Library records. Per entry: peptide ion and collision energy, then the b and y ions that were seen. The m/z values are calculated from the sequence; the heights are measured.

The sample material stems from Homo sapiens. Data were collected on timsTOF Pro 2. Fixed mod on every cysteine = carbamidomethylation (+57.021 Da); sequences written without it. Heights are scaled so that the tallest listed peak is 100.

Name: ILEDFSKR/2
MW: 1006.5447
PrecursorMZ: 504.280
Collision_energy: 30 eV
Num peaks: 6
227.175 100 b2
356.218 57 b3
618.313 67 b5
652.341 77 y5
781.384 27 y6
894.468 96 y7

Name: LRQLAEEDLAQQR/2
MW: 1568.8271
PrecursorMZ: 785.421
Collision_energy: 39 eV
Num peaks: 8
398.251 66 b3
511.335 100 b4
615.357 47 y5
730.384 23 y6
955.484 52 b8
1139.605 27 b10
1267.664 31 b11
1300.649 40 y11

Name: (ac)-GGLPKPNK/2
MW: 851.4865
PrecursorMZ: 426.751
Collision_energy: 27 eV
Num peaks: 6
367.198 80 b4
486.303 100 y4
583.356 90 y5
696.440 54 y6
706.388 100 b7
753.462 76 y7

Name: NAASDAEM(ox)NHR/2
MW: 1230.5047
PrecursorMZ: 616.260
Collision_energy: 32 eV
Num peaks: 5
659.263 100 b7
702.299 73 y5
773.336 78 y6
975.395 71 y8
1046.432 42 y9